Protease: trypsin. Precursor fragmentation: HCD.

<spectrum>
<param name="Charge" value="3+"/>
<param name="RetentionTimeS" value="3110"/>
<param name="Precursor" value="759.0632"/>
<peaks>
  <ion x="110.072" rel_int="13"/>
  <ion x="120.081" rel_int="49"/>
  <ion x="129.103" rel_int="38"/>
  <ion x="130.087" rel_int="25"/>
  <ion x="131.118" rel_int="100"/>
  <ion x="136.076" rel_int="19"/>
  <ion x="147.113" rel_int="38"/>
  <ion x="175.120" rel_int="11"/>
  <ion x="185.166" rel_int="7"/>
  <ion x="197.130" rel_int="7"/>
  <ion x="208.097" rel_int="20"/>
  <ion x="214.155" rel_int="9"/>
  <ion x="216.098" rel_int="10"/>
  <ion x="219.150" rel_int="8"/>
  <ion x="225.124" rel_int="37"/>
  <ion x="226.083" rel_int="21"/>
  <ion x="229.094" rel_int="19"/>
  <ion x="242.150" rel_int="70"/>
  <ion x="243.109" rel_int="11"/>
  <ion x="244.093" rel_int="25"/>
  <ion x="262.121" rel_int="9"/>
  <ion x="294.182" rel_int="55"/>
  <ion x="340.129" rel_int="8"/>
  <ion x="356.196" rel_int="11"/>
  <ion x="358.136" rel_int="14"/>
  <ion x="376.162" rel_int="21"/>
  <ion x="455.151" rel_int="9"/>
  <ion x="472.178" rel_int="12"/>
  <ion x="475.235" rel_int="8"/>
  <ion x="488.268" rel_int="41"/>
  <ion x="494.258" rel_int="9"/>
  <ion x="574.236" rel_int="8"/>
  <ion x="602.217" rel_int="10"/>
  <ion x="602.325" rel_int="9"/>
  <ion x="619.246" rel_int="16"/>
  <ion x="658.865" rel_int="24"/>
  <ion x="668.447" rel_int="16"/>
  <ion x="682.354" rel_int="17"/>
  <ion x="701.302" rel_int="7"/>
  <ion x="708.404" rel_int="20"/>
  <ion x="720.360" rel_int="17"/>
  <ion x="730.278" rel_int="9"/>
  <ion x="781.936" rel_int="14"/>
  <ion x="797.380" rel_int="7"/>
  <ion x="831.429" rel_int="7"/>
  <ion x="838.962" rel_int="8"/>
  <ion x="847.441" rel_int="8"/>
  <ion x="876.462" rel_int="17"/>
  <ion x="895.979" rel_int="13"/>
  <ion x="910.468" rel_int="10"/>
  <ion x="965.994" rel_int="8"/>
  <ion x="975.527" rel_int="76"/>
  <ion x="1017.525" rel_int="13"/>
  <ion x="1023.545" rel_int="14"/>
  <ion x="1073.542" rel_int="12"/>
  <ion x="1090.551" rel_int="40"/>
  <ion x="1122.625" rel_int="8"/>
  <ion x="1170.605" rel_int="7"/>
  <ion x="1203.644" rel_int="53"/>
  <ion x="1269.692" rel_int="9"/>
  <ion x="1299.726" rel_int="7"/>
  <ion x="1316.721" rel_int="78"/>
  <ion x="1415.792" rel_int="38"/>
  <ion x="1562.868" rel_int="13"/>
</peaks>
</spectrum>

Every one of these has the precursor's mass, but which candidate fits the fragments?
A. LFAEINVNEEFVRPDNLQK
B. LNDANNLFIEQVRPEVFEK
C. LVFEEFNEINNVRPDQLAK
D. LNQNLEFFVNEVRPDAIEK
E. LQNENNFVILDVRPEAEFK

Chosen: E (LQNENNFVILDVRPEAEFK). In terms of matched b and y ions, the counts are 1 for A, 1 for B, 1 for C, 4 for D and 21 for E.

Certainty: very high
Peak assignments: immonium F (120.081) | y(1)-H2O (129.103) | y(1)-NH3 (130.087) | y(1) (147.113) | a(2) (214.155) | int. NE-CO (216.098) | b(2)-NH3 (225.124) | int. NE-H2O (226.083) | int. NN (229.094) | b(2) (242.150) | int. QN (243.109) | int. NE (244.093) | int. NF (262.121) | y(2) (294.182) | int. NEN-H2O (340.129) | b(3) (356.196) | int. NEN (358.136) | int. NNF (376.162) | int. NENN (472.178) | int. NNFV (475.235) | y(8)²⁺ (488.268) | y(4) (494.258) | y(10)²⁺ (602.325) | y(11)²⁺ (658.865) | y(12)²⁺ (708.404) | y(6) (720.360) | y(13)²⁺ (781.936) | y(14)²⁺ (838.962) | y(7) (876.462) | y(15)²⁺ (895.979) | y(8) (975.527) | y(17)²⁺ (1017.525) | y(9)-NH3 (1073.542) | y(9) (1090.551) | y(10) (1203.644) | y(11) (1316.721) | y(12) (1415.792) | y(13) (1562.868)